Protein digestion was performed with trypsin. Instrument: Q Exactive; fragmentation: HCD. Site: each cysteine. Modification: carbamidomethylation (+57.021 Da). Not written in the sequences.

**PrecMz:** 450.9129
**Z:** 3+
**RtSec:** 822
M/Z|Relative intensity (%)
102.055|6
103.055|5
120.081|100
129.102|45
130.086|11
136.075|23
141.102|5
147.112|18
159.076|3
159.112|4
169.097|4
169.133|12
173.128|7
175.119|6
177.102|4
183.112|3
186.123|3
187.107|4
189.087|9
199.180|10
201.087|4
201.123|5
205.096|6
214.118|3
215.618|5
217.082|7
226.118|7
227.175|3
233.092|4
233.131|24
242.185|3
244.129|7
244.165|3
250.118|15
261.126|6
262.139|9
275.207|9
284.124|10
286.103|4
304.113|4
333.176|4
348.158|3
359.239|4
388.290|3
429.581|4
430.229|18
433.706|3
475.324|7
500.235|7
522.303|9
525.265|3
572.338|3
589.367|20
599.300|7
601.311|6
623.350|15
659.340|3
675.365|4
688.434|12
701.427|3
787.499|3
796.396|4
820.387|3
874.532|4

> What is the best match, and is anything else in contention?
M(ox)ISESVVNSLKK - very strong

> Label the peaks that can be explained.
| m/z | ion |
|---|---|
| 102.055 | Imm-E |
| 129.102 | y1-H2O |
| 130.086 | y1-NH3 |
| 147.112 | y1 |
| 233.131 | a2 |
| 261.126 | b2 |
| 275.207 | y2 |
| 286.103 | internal SES-H2O |
| 304.113 | internal SES |
| 348.158 | b3 |
| 388.290 | y3 |
| 429.581 | prec-CH4SO+++ |
| 475.324 | y4 |
| 500.235 | b5-CH4SO |
| 572.338 | y5-NH3 |
| 589.367 | y5 |
| 599.300 | b6-CH4SO |
| 688.434 | y6 |
| 787.499 | y7 |
| 874.532 | y8 |